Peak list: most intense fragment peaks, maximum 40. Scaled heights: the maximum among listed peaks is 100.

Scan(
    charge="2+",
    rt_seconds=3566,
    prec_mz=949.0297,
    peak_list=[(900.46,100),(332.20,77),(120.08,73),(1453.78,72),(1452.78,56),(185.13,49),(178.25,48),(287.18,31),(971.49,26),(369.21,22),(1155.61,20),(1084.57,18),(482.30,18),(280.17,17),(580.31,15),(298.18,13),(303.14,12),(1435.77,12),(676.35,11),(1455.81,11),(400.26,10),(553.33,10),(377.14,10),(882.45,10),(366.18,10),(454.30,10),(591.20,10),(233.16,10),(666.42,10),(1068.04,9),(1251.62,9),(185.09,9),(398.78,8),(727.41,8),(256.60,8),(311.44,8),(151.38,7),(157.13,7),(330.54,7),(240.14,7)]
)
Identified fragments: 120.08 imm F; 157.13 a2; 185.09 PS internal; 185.13 b2; 280.17 LPS-H2O internal; 298.18 LPS internal; 303.14 y2; 332.20 b3; 369.21 PSLA internal; 482.30 PSLAL internal; 553.33 PSLALA internal; 900.46 y8; 971.49 y9; 1084.57 y10; 1155.61 y11; 1452.78 y14; 1453.78 y14+i
Peptide matches: {"LAFLPSLALAPQGTITHF": "strong"}
Modified residues: none; Molecular formula: C91H141N21O23; Monoisotopic mass: 1896.0509 Da; Precursor mass error: -3.2 ppm; Intensity explained: 68%; Bonds covered: 8 of 17; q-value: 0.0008; Precursor neutral mass: 1896.045 Da; Order not fixed by the main ion series: L1-A2, P5-L7, P11-T16, H17-F18

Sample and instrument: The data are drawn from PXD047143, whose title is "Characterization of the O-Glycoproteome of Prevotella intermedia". This one is from Prevotella intermedia ATCC 25611 = DSM 20706. Conditions of this sample: strain: ATCC 25611. Cleavage enzyme: trypsin. Run on Orbitrap Fusion Lumos.